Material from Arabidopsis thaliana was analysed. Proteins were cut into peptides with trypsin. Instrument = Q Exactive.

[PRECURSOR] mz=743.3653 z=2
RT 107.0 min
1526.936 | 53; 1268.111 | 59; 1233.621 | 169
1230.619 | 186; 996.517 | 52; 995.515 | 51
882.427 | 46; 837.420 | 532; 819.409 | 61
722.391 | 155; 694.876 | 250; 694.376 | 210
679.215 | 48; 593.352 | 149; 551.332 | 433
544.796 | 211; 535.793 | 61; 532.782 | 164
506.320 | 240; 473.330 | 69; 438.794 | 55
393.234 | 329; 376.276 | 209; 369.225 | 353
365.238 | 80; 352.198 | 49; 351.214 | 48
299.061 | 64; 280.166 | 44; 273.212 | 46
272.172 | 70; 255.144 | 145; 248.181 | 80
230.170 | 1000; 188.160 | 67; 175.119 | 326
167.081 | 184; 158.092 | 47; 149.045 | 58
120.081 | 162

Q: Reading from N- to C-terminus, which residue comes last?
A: Arginine, symbol R.

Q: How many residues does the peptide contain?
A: Its length is 10 residues.

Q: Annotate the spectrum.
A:
mz,ion
175.119,y1
272.172,y2
369.225,y3
393.234,b1
506.320,b2
593.352,b3
722.391,b4
837.420,b5
158.092,y1-NH3
255.144,y2-NH3
351.214,y3-H2O
352.198,y3-NH3
551.332,y5-H3PO4
882.427,y8-H3PO4
995.515,y9-H3PO4
819.409,b5-H2O
365.238,a1
694.376,p-H3PO4++
230.170,cleaved tag
694.876,p-H3PO4++ isotope
996.517,y9-H3PO4 isotope

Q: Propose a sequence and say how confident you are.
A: (+229.16)-YLSEDLS(+79.97)PPR, 0.99

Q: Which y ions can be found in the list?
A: y1, y2 and y3.

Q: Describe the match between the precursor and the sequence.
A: The error is +3.0 ppm, given a calculated m/z of 743.3630.